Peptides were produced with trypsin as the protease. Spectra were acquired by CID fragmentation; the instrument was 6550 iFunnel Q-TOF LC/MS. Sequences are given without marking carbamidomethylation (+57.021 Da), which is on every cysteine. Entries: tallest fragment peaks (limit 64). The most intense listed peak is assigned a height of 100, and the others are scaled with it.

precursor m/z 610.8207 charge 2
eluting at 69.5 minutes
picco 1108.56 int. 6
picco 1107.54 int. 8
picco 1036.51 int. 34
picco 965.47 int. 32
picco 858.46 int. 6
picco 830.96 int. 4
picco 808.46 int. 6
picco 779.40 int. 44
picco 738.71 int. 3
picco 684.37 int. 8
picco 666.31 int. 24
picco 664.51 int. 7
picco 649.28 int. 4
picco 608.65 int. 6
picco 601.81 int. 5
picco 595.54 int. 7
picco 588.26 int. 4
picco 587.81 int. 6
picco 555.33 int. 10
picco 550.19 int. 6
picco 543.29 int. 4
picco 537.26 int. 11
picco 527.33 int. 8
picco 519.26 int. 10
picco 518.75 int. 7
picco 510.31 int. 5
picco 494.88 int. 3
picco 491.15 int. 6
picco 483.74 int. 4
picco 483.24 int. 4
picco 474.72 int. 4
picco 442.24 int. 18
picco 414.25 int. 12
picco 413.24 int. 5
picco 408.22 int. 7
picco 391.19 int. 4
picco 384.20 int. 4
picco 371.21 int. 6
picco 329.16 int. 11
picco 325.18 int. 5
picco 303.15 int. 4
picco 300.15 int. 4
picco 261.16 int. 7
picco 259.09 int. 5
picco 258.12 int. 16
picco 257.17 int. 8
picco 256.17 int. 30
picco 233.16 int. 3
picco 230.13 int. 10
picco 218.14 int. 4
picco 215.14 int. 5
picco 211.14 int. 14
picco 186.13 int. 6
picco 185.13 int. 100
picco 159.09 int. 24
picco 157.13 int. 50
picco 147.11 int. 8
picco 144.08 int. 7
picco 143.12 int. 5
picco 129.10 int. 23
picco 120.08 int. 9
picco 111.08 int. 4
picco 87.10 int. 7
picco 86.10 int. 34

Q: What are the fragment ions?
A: y1 (147.11), y2 (261.16), y3 (408.22), y4 (537.26), y5 (666.31), y6 (779.40), y7 (965.47), y7(2+) (483.24), y8 (1036.51), y8(2+) (518.75), y9 (1107.54), b2 (185.13), b3 (256.17), b4 (442.24), b5 (555.33), b6 (684.37), y1-H2O (129.10), y3-NH3 (391.19), y4-H2O (519.26), y5-NH3 (649.28), y7-NH3(2+) (474.72), a2 (157.13), a4 (414.25), a5 (527.33), precursor-H2O(2+) (601.81), int EE (259.09), int AWL (371.21), imm L/I (86.10), imm F (120.08), imm W (159.09), y7(2+) iso1 (483.74)

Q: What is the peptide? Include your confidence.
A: LAAWLEEFNK
Probability correct: 99%